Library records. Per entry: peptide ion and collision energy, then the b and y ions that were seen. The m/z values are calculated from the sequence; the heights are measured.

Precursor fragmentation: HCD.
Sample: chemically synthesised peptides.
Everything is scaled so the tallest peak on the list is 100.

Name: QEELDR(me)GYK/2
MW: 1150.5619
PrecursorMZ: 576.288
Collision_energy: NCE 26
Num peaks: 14
147.11 34 y1
258.11 33 b2
367.20 16 y3
383.22 11 y6^2
387.15 9 b3
447.74 12 y7^2
503.24 97 b8^2
512.26 27 y8^2
537.31 67 y4
652.34 33 y5
765.43 44 y6
894.47 100 y7
1005.46 38 b8
1023.51 15 y8

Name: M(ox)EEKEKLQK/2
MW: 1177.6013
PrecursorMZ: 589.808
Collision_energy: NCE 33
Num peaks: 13
147.11 100 y1
275.17 48 y2
277.09 58 b2
388.26 49 y3
406.13 56 b3
516.35 52 y4
516.76 39 b8^2
645.39 64 y5
773.49 85 y6
791.36 30 b6
902.53 95 y7
904.44 29 b7
1031.57 41 y8

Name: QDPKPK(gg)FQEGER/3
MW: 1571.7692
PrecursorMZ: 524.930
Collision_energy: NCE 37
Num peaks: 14
175.12 26 y1
244.09 12 b2
304.16 3 y2
361.18 52 y3
490.23 55 y4
504.25 3 y7^2
552.78 100 y8^2
566.29 13 b5
616.82 14 y9^2
618.28 50 y5
665.35 27 y10^2
765.35 52 y6
1007.49 14 y7
1104.54 81 y8

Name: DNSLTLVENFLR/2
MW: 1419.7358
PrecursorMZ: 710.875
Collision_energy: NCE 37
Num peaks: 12
175.12 38 y1
230.08 76 b2
288.20 7 y2
317.11 42 b3
435.27 7 y3
549.31 33 y4
678.36 56 y5
777.43 77 y6
890.51 57 y7
991.56 100 y8
1104.64 17 y9
1191.67 10 y10

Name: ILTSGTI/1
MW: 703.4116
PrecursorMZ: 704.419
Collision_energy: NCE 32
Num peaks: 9
132.10 9 y1
227.18 100 b2
233.15 23 y2
290.17 18 y3
328.22 30 b3
377.20 8 y4
472.28 13 b5
478.25 35 y5
573.32 28 b6

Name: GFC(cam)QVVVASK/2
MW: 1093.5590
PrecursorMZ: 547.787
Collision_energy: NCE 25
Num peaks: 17
147.11 5 y1
205.10 20 b2
234.14 13 y2
305.18 26 y3
365.13 20 b3
404.25 22 y4
445.74 100 y8^2
493.19 4 b4
503.32 26 y5
519.28 6 y9^2
592.25 7 b5
602.39 24 y6
691.32 5 b6
730.45 28 y7
790.39 3 b7
861.43 2 b8
890.48 35 y8

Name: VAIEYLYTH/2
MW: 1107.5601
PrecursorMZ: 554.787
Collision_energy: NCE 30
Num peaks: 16
156.08 53 y1
171.11 88 b2
257.12 65 y2
284.20 24 b3
348.67 2 y5^2
413.24 9 b4
420.19 60 y3
469.73 12 y7^2
533.27 37 y4
576.30 3 b5
689.39 1 b6
696.34 100 y5
825.38 88 y6
852.45 1 b7
938.46 53 y7
1009.50 28 y8

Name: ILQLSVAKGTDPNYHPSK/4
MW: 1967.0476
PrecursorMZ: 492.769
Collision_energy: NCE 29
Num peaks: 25
147.11 21 y1
227.18 36 b2
234.14 5 y2
331.20 54 y3
355.23 14 b3
421.71 100 y7^2
438.89 4 y12^3
468.26 9 y4
471.91 4 y13^3
479.22 9 y8^2
500.92 14 y14^3
538.61 14 y15^3
558.26 8 y10^2
581.30 12 y16^3
619.00 13 y17^3
622.31 17 y11^2
657.83 33 y12^2
707.36 18 y13^2
745.36 10 y6
750.88 87 y14^2
807.42 76 y15^2
842.42 40 y7
871.45 10 y16^2
1058.49 4 y9
1115.51 13 y10

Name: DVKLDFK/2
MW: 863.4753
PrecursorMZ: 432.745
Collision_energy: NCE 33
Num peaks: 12
147.11 55 y1
215.10 8 b2
294.18 100 y2
325.70 13 y5^2
343.20 4 b3
375.23 19 y6^2
409.21 14 y3
456.28 16 b4
522.29 33 y4
571.31 27 b5
650.39 42 y5
718.38 2 b6

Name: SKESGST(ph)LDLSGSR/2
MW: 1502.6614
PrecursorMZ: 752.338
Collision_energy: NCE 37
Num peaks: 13
175.12 21 y1
216.13 76 b2
262.15 5 y2
319.17 9 y3
345.18 48 b3
406.20 31 y4
432.21 9 b4
489.23 8 b5
519.29 100 y5
634.32 49 y6
747.40 43 y7
1072.47 7 y10
1159.50 13 y11